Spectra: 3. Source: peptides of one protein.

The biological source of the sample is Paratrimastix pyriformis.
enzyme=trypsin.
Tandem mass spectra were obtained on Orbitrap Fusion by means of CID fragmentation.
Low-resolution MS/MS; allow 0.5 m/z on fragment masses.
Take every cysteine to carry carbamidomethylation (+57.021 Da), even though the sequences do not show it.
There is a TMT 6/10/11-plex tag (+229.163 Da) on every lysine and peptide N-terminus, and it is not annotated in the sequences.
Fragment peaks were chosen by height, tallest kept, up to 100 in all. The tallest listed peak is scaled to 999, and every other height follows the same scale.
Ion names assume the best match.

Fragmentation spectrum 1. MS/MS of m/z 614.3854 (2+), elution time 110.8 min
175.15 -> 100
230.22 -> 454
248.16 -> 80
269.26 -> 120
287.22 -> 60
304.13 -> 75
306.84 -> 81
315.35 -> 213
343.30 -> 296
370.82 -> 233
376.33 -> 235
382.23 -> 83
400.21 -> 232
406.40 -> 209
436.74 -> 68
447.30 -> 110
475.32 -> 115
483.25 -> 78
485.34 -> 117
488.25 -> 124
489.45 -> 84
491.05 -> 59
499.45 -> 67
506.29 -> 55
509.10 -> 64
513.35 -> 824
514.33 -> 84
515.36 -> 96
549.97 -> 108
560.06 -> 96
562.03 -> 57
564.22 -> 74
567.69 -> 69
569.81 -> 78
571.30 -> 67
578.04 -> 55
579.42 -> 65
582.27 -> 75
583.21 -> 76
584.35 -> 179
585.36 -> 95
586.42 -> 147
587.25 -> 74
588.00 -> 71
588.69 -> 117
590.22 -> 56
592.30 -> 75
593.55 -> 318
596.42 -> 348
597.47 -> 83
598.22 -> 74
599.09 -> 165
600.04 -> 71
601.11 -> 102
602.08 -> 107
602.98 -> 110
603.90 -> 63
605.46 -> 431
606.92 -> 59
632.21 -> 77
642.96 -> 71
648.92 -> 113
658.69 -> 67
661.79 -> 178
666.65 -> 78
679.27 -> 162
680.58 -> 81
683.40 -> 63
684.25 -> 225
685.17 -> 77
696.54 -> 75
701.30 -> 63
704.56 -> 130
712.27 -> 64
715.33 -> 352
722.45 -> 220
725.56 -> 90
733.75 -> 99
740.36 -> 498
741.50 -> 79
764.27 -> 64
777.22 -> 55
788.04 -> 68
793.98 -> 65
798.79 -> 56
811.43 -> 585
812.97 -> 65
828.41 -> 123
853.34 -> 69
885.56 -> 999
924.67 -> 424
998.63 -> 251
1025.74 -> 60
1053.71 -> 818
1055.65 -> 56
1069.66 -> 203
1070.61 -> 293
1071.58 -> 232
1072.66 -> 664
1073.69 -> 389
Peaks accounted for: 175.15 -> y(1); 304.13 -> y(2); 488.25 -> y(4); 715.33 -> y(6); 828.41 -> y(7); 885.56 -> y(8); 343.30 -> b(1); 400.21 -> b(2); 513.35 -> b(3); 740.36 -> b(5); 811.43 -> b(6); 924.67 -> b(7); 1053.71 -> b(8); 287.22 -> y(2)-NH3; 598.22 -> y(5)-H2O; 382.23 -> b(2)-H2O; 722.45 -> b(5)-H2O; 315.35 -> a(1); 485.34 -> a(3); 605.46 -> p-H2O^2; 514.33 -> b(3) iso1; 741.50 -> b(5) iso1
Best hit: LGLVQALER
Confidence in the match: 99%

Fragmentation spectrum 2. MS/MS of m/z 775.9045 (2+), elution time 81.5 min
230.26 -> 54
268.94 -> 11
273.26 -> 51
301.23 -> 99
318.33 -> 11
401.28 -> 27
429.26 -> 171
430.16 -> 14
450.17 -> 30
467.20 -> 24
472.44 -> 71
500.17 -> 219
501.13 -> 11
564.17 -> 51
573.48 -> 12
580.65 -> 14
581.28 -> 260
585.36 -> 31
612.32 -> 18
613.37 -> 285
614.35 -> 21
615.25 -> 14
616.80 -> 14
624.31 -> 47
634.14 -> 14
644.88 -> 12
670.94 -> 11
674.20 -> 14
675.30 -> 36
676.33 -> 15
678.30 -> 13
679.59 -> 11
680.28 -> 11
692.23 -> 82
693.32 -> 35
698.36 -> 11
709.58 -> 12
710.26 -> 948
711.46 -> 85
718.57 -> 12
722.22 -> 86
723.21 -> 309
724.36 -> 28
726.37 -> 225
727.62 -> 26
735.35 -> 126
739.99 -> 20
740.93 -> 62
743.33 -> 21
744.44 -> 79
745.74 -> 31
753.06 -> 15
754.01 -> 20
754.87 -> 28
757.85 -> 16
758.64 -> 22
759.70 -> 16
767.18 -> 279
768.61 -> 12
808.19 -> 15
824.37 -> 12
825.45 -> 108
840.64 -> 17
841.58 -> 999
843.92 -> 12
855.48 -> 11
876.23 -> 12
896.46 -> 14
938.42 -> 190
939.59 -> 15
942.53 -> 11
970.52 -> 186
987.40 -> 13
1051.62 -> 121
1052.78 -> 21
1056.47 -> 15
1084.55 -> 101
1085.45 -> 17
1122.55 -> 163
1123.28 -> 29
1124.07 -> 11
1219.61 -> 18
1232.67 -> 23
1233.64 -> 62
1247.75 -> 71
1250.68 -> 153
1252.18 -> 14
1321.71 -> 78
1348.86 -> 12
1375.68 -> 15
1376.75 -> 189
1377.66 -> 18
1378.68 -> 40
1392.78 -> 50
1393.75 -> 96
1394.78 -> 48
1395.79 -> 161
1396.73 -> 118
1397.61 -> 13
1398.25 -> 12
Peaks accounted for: 467.20 -> y(3); 581.28 -> y(4); 710.26 -> y(5); 825.45 -> y(6); 938.42 -> y(7); 1051.62 -> y(8); 1122.55 -> y(9); 1250.68 -> y(10); 301.23 -> b(1); 429.26 -> b(2); 500.17 -> b(3); 613.37 -> b(4); 726.37 -> b(5); 841.58 -> b(6); 970.52 -> b(7); 1084.55 -> b(8); 1247.75 -> b(9); 1376.75 -> b(10); 450.17 -> y(3)-NH3; 564.17 -> y(4)-NH3; 692.23 -> y(5)-H2O; 1232.67 -> y(10)-H2O; 1233.64 -> y(10)-NH3; 273.26 -> a(1); 401.28 -> a(2); 472.44 -> a(3); 585.36 -> a(4); 767.18 -> p-H2O^2; 430.16 -> b(2) iso1; 501.13 -> b(3) iso1; 614.35 -> b(4) iso1; 711.46 -> y(5) iso1; 939.59 -> y(7) iso1; 1052.78 -> y(8) iso1; 1085.45 -> b(8) iso1; 1377.66 -> b(10) iso1
Best hit: AQAILDENYER
Confidence in the match: 99%

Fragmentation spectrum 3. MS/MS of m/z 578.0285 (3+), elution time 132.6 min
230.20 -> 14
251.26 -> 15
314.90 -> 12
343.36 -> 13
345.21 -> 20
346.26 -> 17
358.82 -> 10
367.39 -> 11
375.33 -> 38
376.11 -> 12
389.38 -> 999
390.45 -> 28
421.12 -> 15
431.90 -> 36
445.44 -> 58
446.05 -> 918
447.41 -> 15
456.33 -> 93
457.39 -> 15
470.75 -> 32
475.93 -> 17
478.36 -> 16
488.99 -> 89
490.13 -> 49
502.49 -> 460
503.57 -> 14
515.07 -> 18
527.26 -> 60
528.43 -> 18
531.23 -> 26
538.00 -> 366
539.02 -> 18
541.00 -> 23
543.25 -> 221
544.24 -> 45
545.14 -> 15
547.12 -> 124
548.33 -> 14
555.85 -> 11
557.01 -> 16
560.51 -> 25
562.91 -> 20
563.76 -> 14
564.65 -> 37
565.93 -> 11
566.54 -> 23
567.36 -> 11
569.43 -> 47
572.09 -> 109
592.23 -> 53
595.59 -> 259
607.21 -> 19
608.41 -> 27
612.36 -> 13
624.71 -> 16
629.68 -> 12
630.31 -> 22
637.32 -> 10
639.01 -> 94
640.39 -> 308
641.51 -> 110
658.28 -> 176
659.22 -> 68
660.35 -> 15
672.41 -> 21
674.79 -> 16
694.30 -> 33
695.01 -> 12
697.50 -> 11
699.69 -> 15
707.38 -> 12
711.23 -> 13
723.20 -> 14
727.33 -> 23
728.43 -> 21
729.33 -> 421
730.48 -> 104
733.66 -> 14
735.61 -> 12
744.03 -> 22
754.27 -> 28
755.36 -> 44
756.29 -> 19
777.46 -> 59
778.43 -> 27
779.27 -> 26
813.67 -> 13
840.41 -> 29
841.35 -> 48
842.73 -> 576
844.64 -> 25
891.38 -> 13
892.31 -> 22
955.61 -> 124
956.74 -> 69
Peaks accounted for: 543.25 -> y(5); 658.28 -> y(6); 729.33 -> y(7); 955.61 -> y(9); 547.12 -> y(10)^2; 527.26 -> b(3); 640.39 -> b(4); 777.46 -> b(5); 389.38 -> b(5)^2; 446.05 -> b(6)^2; 502.49 -> b(7)^2; 538.00 -> b(8)^2; 595.59 -> b(9)^2; 744.03 -> b(12)^2; 456.33 -> b(2) or y(4); 639.01 -> y(12)^2 or b(10)^2; 572.09 -> p-H2O^3; 528.43 -> b(3) iso1; 544.24 -> y(5) iso1; 641.51 -> b(4) iso1; 659.22 -> y(6) iso1; 730.48 -> y(7) iso1; 778.43 -> b(5) iso1; 956.74 -> y(9) iso1
Best hit: LLALHLLADSPLAR
Confidence in the match: 99%

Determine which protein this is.
Nucleolar pre-ribosomal-associated protein 1 (PAPYR_2787, A0ABQ8UR54).